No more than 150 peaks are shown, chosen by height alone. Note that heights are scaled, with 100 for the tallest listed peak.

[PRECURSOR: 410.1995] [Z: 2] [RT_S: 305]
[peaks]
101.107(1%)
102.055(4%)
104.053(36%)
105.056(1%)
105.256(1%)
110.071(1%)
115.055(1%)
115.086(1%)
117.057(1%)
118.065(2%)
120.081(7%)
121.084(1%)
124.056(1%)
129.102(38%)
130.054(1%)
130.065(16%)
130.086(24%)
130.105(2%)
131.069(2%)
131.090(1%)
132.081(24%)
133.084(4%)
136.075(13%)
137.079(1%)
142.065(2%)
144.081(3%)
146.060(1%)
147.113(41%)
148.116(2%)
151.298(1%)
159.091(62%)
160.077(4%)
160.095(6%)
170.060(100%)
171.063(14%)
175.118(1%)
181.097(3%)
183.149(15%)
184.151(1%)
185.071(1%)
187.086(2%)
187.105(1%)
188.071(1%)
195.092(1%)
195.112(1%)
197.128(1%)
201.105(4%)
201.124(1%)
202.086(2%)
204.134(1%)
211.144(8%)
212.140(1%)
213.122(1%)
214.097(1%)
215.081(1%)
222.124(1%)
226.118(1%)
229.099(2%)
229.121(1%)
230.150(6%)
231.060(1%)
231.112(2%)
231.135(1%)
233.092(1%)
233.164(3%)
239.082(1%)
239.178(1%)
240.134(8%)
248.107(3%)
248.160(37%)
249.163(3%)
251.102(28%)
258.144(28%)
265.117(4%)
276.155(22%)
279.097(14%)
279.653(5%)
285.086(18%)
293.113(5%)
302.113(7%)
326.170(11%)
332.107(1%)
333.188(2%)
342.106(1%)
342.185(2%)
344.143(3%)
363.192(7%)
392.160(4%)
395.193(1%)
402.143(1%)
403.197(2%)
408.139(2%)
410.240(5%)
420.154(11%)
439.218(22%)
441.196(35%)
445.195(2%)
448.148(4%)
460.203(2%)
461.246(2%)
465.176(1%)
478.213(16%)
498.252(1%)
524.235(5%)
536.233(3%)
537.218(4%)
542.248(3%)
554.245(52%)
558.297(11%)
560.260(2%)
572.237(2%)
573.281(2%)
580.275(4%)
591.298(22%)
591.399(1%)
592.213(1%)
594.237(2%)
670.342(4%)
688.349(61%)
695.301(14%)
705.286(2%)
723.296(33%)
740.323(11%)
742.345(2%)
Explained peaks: 688.349 [y6], 147.113 [y1], 129.102 [y1-H2O], 248.160 [y2], 104.053 [immonium M], 441.196 [int(PLDD)], 130.086 [y1-NH3], 591.298 [y5], 478.213 [y4], 326.170 [int(PLD)], 230.150 [y2-H2O], 670.342 [y6-H2O], 201.105 [a2], 344.143 [int(LDD)], 249.163 [y2 isotope], 542.248 [int(PLDDT)], 148.116 [y1 isotope], 573.281 [y5-H2O], 445.195 [int(LDDT)], 572.237 [b5], 460.203 [y4-H2O], 229.099 [b2], 342.185 [b3], 101.107 [immonium K], 131.090 [y1-NH3 isotope], 332.107 [int(DDT)], 231.135 [y2-NH3], 105.056 [immonium M isotope]
Putative IDs:
* MPLDDTK - very high, 99%
Modifications: none
Calculated mass: 818.3844 Da
Mass error: +0.1 ppm
Share of listed intensity explained: 35%
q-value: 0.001

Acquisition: The enzyme used for digestion was trypsin. The peptides were measured on Orbitrap Fusion Lumos.